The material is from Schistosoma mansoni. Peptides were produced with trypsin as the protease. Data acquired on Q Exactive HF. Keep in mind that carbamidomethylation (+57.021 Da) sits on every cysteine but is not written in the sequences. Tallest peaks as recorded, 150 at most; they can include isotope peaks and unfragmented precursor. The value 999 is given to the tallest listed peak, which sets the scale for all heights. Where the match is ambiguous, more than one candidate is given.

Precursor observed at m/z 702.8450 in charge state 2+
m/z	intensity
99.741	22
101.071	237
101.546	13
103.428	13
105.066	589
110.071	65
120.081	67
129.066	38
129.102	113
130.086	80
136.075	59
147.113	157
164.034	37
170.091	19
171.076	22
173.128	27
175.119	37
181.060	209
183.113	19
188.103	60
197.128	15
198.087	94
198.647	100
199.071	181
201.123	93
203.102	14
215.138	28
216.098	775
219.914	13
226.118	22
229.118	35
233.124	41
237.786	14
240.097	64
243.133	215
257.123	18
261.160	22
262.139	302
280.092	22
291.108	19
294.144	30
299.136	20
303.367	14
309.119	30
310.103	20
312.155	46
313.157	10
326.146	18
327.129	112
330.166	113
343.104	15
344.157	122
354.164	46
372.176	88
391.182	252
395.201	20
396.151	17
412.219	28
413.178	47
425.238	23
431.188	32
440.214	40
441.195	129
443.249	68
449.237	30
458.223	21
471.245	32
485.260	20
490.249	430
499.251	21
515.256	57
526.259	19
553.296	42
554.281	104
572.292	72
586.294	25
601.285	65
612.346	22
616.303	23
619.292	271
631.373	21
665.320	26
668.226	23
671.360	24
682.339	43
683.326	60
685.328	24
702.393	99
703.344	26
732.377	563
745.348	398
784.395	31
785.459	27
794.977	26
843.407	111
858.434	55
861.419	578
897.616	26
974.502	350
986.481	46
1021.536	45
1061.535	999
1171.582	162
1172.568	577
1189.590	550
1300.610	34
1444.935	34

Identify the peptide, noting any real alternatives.
#1 SQQSLELEVEDK (confident)

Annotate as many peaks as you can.
Imm-Q 101.071; y1-18 129.102; y1-17 130.086; y1 147.113; internal-SL-28 173.128; internal-SL-18 183.113; a2 188.103; b2-18 198.087; b2-17 199.071; internal-SL 201.123; internal-LE-28 215.138; b2 216.098; internal-EV 229.118; internal-LE 243.133; internal-QQ 257.123; y2 262.139; internal-SLE-18 312.155; internal-SLE-18 isotope 313.157; b3-18 326.146; b3-17 327.129; internal-SLE 330.166; b3 344.157; internal-ELE-18 354.164; internal-ELE 372.176; y3 391.182; b4-18 413.178; b4 431.188; internal-SLEL 443.249; internal-QSLE 458.223; internal-ELEV 471.245; internal-LELE 485.260; y4 490.249; b5-18 526.259; y10-18^2+ 586.294; y5-18 601.285; y5 619.292; y6 732.377; y7-18 843.407; y7 861.419; y8 974.502; y9 1061.535; y10-18 1171.582; y10-17 1172.568; y10 1189.590

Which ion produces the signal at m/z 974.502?
The ion at m/z 974.502 is y8, corresponding to the last 8 residues (LELEVEDK), charge 1+.

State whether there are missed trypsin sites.
Missed cleavages: none.

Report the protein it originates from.
Mitochondrial-processing peptidase subunit beta (A0A3Q0KC72), residues 98 to 109.

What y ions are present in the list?
y1, y2, y3, y4, y5, y6, y7, y8, y9 and y10.